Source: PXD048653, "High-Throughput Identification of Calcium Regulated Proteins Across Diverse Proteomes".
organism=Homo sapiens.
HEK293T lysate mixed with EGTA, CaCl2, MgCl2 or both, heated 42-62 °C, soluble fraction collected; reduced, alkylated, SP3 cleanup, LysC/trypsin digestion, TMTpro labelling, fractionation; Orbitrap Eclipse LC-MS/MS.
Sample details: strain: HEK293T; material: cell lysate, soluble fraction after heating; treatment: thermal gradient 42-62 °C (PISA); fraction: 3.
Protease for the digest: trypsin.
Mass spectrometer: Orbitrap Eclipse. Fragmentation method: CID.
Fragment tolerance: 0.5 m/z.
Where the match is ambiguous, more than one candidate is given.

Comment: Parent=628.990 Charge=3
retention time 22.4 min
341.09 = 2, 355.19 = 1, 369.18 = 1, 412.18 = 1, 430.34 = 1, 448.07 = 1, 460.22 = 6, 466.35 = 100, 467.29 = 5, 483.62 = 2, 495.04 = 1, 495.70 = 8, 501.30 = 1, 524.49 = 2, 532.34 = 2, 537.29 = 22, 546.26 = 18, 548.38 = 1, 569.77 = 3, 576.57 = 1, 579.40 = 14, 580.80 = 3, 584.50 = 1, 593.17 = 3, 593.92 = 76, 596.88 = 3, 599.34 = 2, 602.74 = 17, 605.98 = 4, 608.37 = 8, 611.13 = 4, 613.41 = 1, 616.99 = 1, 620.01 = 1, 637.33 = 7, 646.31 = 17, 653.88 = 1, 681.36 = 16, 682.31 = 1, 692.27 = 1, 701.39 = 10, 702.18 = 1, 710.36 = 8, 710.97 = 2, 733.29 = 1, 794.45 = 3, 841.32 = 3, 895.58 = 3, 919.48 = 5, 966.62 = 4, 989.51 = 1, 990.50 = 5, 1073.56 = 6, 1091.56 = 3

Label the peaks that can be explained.
y4 = 466.35, y6 = 681.36, y7 = 794.45, y8 = 895.58, y9 = 966.62, b3 = 579.40, b7 = 919.48, b8 = 990.50, b8(2+) = 495.70, b9 = 1091.56, b9(2+) = 546.26, b10(2+) = 602.74, b11(2+) = 646.31, b12(2+) = 710.36, b9-18 = 1073.56, b9-18(2+) = 537.29, b10-18(2+) = 593.92, b11-18(2+) = 637.33, b12-18(2+) = 701.39, y4 13C = 467.29, y6 13C = 682.31

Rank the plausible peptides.
[+304.2071]-GGC[+57.0215]PGGEATLSQPPPR
How sure: confident
Also possible: n/a

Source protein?
Transcription factor BTF3 (BTF3, P20290), residues 20 to 35.

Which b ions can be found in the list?
b3, b7, b8, b9, b10, b11 and b12.

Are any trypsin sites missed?
No missed sites.